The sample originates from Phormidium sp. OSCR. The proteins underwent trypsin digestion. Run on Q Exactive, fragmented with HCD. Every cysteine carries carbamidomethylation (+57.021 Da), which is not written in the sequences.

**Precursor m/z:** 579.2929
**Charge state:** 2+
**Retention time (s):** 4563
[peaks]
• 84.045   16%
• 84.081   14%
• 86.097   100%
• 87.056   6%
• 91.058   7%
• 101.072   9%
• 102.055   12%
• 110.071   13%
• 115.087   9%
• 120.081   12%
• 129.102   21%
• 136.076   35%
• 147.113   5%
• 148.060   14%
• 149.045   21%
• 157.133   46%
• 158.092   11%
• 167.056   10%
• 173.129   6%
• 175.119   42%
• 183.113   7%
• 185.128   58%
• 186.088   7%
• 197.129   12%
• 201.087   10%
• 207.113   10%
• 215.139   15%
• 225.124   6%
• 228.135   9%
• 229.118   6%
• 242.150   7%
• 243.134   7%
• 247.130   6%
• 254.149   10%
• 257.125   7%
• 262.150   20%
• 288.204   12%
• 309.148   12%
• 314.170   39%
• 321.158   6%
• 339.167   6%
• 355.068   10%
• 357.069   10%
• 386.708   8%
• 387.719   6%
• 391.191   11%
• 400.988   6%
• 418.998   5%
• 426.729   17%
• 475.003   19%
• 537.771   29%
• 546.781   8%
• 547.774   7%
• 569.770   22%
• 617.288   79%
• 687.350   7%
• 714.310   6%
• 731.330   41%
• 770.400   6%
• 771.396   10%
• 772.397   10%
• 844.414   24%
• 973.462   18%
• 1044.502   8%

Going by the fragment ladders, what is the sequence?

The precursor at m/z 579.2929, charge 2+, has a neutral mass of 1156.571 Da.

With water plus a proton (19.018) as the starting point, the y ladder from the C-terminus reads:
y1 175.119: +156.101 = R
y2 262.150: +87.031 = S
y3 391.191: +129.041 = E
y5 617.288: +226.097 = possibly E + P (order not shown)
y6 731.330: +114.042 = N
y7 844.414: +113.084 = L/I
y8 973.462: +129.048 = E
y9 1044.502: +71.040 = A
Step from the last y ion to MH+: 113.08 = L/I

With a proton (1.007) as the starting point, the b ladder from the N-terminus reads:
b2 185.128: +184.121 = possibly A + L/I (order not shown)
b3 314.170: +129.042 = E

Reading, N- to C-terminus: LAELN[226.097 Da]ESR (unresolved stretches are given as masses). Read L as L or I.

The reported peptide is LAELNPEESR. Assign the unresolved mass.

226.097 Da is PE, whose residues add up to 226.095.
Total: 1156.572 Da calculated, 1156.571 Da from the precursor.

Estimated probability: 0.99
Fragment assignments: 84.05 Imm-E-18, 86.10 Imm-L/I, 87.06 Imm-N, 102.06 Imm-E, 157.13 a2, 158.09 y1-17, 175.12 y1, 185.13 b2, 201.09 int. AE, 215.14 int. EL-28, 225.12 int. EL-18, 228.14 int. LN, 243.13 int. EL, 262.15 y2, 309.15 y5^2+, 314.17 b3, 391.19 y3, 617.29 y5, 714.31 y6-17, 731.33 y6, 844.41 y7, 973.46 y8, 1044.50 y9